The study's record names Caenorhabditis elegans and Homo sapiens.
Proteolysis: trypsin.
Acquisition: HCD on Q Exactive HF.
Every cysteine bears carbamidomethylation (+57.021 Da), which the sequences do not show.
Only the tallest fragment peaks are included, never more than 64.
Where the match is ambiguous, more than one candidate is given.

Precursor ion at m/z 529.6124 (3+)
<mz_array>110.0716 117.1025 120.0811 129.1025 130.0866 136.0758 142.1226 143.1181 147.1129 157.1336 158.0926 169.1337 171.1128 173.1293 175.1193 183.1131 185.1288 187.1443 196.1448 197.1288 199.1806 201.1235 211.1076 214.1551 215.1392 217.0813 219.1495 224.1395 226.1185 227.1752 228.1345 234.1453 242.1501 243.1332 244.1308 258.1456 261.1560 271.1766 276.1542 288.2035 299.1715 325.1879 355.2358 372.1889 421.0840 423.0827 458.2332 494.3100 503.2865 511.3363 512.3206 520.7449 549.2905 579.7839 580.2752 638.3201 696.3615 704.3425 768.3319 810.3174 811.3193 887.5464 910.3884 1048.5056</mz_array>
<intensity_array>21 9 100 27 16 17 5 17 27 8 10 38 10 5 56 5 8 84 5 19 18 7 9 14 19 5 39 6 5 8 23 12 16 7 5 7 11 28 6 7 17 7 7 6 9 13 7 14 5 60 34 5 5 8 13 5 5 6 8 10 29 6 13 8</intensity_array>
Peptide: TIPVQSAGHFSEVSK - 0.99
Mods: none; Molecular formula: C70H111N19O23; Calculated mass: 1585.8100 Da; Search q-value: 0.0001; Protein: Zasp-like motif domain-containing protein (pqn-22, H2KZA3); Species: Caenorhabditis elegans; Stretches of unproven order: T1-I2, V4-Q5, S6-H9, S11-V13
Labelled peaks:
y1+	147.1129
y2+	234.1453
y5+	549.2905
y6+	696.3615
y10+	1048.5056
y12++	638.3201
y13+++	458.2332
b2+	215.1392
y1-H2O+	129.1025
y1-NH3+	130.0866
y11-H2O++	579.7839
y11-NH3++	580.2752
b2-H2O+	197.1288
a2+	187.1443
int(PVQ)	325.1879
imm H	110.0716
imm F	120.0811